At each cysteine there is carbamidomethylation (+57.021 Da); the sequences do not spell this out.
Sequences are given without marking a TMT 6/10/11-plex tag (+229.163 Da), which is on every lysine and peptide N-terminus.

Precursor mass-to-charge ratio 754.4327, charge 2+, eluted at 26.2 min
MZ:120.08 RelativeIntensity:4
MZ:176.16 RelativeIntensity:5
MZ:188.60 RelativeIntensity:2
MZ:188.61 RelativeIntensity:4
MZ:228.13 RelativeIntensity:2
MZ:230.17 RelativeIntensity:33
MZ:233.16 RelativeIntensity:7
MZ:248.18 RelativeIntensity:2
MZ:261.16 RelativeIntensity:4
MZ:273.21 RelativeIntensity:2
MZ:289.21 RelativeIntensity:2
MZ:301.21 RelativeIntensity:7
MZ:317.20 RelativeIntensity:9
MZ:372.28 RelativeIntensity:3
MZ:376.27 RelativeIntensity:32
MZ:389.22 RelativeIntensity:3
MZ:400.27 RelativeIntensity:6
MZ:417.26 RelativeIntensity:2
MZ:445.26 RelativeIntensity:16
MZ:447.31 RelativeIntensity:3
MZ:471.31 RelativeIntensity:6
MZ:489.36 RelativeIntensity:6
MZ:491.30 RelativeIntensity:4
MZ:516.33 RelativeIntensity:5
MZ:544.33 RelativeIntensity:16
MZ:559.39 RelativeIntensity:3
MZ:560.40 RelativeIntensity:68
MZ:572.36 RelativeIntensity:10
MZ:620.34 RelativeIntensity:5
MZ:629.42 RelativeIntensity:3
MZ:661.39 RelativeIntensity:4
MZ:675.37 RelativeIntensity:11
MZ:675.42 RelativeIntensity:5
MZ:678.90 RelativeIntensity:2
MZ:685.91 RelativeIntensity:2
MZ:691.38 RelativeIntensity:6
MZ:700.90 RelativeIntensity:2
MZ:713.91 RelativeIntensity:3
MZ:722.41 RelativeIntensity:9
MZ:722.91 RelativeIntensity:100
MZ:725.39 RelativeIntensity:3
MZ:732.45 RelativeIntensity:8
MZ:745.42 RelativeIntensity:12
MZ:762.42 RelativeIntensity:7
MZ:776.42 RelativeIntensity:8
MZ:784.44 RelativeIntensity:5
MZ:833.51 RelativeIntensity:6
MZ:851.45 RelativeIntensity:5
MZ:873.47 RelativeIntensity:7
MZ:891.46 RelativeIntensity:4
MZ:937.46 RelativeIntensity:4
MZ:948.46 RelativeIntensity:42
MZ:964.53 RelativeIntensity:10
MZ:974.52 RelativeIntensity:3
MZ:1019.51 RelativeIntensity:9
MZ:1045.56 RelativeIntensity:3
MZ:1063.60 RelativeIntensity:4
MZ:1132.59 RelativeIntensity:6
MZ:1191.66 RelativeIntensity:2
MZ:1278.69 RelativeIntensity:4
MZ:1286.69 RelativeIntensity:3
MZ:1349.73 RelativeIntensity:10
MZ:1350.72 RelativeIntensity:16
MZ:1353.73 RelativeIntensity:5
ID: SQVMTGN(deam)AIK
ID confidence: 99%
Modified residues: deamidation on N7
Elemental formula: C59[13C]8H116N14[15N]2O20S
Monoisotopic mass: 1506.8482 Da
Precursor mass error: +1.8 ppm
Bond coverage: 9 of 9
Fragment matches: 376.27 (y1), 489.36 (y2), 560.40 (y3), 675.42 (y4), 732.45 (y5), 964.53 (y7), 1063.60 (y8), 1191.66 (y9), 317.20 (b1), 445.26 (b2), 544.33 (b3), 675.37 (b4), 776.42 (b5), 948.46 (b7), 1019.51 (b8), 1132.59 (b9), 289.21 (a1), 417.26 (a2), 516.33 (a3), 745.42 (p-H2O^2), 228.13 (internal QV), 230.17 (cleaved tag)

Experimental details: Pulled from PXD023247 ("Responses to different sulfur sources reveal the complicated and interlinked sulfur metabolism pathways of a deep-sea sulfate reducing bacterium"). The biological material was derived from Oceanidesulfovibrio marinus. Cells lysed by sonication in 8 M urea; reduced, alkylated, trypsin digested; TMT labelled, pooled; high-pH reverse-phase fractionation; nanoLC-MS/MS on Q Exactive Plus, NSI positive mode, data-dependent acquisition. The proteins had been digested by trypsin. These are HCD spectra acquired on Q Exactive Plus.